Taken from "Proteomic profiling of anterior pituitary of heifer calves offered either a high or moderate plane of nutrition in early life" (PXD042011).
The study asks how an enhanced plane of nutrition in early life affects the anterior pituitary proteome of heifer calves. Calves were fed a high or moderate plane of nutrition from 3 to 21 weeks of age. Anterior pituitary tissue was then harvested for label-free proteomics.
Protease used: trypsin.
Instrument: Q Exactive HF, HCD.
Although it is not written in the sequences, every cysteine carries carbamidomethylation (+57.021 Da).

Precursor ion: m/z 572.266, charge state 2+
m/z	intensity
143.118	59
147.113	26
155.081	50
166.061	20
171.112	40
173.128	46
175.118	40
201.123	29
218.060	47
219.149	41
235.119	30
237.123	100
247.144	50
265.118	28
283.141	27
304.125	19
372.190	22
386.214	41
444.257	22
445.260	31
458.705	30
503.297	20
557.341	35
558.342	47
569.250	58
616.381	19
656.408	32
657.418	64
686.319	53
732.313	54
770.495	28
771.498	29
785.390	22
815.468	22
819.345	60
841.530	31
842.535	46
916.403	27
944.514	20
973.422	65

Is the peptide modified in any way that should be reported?
Modifications to report: none.

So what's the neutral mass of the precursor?
Applying (m/z − 1.00728) × 2 yields 1142.517 Da.

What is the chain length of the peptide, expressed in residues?
It has 10 residues.

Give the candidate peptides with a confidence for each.
GLGPSYCSFR, 0.99

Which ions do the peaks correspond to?
a2 = 143.118, b2 = 171.112, y1 = 175.118, y7^2+ = 458.705, y4 = 569.250, y5 = 732.313, y6 = 819.345, y7 = 916.403, y8 = 973.422
Probable second peptide in the scan: ATQALVLAPTR [z=2] - b4 = 372.190, y4 = 444.257, y5 = 557.341, y6 = 656.408